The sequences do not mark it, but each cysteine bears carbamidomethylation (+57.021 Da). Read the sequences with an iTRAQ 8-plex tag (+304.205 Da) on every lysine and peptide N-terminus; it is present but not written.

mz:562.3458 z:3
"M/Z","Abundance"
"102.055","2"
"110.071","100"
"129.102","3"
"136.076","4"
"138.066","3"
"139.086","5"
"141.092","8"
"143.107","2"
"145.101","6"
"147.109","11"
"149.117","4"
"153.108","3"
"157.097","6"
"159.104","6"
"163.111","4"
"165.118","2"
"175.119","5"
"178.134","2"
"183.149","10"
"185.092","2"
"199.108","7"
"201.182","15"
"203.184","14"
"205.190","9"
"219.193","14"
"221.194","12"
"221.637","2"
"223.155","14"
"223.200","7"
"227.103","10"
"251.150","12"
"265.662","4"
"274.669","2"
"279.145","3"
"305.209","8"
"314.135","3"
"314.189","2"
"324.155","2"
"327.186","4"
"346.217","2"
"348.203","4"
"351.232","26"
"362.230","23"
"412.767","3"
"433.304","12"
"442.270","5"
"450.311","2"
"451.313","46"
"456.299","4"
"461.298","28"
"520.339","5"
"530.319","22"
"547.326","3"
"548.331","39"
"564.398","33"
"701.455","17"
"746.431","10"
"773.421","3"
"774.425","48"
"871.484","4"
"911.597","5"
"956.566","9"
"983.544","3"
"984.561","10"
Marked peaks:
y1 +K: 451.313
y2 +L: 564.398
y3 +H: 701.455
y3++: 351.232
y5 +PI: 911.597
y5++: 456.299
b1 +G: 362.230
b2 +V: 461.298
b3 +S: 548.331
b5 +PE: 774.425
b6 +P: 871.484
b7 +I: 984.561
b3-H2O: 530.319
a2: 433.304
a3: 520.339
a5: 746.431
a7: 956.566
int. SP-CO: 157.097
int. SP: 185.092
int. PE-CO: 199.108
int. IH-CO: 223.155
int. PE: 227.103
int. IH: 251.150
int. SPE: 314.135
int. PEP: 324.155
int. PIH: 348.203
imm(E): 102.055
imm(H): 110.071
cleaved tag: 305.209
Top candidate: GVSPEPIHLK (prob. 99%)
Matched intensity: 73%
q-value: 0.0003
Order taken from the database: P4-E5

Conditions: The sample analysed here came from Capra hircus. Conditions of this sample: strain: Anhui white goat; material: ovary; itraq mix: prepubertal and pubertal ovaries. Digestion protease: trypsin. Tandem mass spectra were obtained on Q Exactive HF.